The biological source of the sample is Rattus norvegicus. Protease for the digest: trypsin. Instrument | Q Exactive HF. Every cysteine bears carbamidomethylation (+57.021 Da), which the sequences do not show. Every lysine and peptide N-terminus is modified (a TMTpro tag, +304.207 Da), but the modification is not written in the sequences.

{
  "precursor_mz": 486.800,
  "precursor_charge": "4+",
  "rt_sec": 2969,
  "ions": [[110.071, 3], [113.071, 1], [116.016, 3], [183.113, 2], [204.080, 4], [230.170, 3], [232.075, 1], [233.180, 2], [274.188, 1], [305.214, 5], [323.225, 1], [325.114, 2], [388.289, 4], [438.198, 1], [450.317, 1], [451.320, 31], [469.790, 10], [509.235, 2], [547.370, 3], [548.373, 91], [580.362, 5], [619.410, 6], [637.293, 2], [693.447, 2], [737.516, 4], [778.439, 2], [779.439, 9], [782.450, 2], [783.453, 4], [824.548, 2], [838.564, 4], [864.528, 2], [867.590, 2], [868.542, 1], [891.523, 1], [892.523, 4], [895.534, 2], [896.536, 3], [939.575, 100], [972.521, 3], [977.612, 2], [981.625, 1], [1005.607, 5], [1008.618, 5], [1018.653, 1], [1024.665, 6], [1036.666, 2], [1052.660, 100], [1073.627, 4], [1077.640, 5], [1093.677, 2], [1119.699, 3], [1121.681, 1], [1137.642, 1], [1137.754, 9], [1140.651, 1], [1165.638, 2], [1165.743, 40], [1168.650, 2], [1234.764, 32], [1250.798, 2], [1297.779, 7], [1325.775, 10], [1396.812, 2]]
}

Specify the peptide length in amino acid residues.
It has 9 residues.

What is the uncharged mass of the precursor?
(m/z − 1.00728) × 4 = 1943.171 Da.

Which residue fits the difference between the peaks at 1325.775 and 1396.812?
A difference of 71.037 is observed; it matches alanine (A), residue mass 71.037.

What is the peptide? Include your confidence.
KSDLICAPK
Est. probability: 0.99

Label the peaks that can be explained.
CA-CO internal 204.08 | CA internal 232.08 | intact tag 305.21 | y1 451.32 | y2 548.37 | y3 619.41 | b1 737.52 | y4 779.44 | b2 824.55 | y5 892.52 | b3 939.58 | y6 1005.61 | a4 1024.67 | b4 1052.66 | a5 1137.75 | b5 1165.74 | a6 1297.78 | b6 1325.78 | b7 1396.81

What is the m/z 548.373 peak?
The peak at m/z 548.373 is assigned to y2, which represents the last 2 residues (PK), charge 1+.

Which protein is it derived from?
Coronin (Coro1c, A6J220), residues 419 to 427.

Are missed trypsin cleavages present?
Missed after K1; count 1.